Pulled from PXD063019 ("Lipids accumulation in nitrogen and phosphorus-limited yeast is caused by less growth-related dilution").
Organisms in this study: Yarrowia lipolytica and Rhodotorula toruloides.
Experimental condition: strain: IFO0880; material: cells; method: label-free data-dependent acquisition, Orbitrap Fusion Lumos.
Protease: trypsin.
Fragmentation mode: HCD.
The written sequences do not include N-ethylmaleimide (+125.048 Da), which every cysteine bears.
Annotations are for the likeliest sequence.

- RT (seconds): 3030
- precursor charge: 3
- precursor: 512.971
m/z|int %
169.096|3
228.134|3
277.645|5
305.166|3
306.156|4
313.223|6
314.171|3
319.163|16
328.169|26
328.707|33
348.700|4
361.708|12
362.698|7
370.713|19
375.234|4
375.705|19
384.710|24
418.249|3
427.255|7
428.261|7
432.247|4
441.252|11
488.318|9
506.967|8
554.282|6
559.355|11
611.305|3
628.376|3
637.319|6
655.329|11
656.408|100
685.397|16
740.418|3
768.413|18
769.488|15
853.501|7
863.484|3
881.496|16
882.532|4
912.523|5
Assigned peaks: int PA 169.096 | b(4)(2+) 277.645 | b(5)-H2O(2+) 319.163 | b(5)(2+) 328.169 | y(6)(2+) 328.707 | y(3) 375.234 | b(6)-H2O(2+) 375.705 | b(6)(2+) 384.710 | b(7)-H2O(2+) 432.247 | b(7)(2+) 441.252 | y(4) 488.318 | precursor-H2O(3+) 506.967 | b(4) 554.282 | y(5) 559.355 | b(5)-H2O 637.319 | b(5) 655.329 | y(6) 656.408 | a(6) 740.418 | b(6) 768.413 | y(7) 769.488 | a(7) 853.501 | b(7)-H2O 863.484 | b(7) 881.496
Rank 1: RPYHTIIPALVTR [99%]
Modifications: none; Calculated mass: 1535.8936 Da; Intensity explained: 76%; Bond coverage: 7 of 12; Precursor neutral mass: 1535.891 Da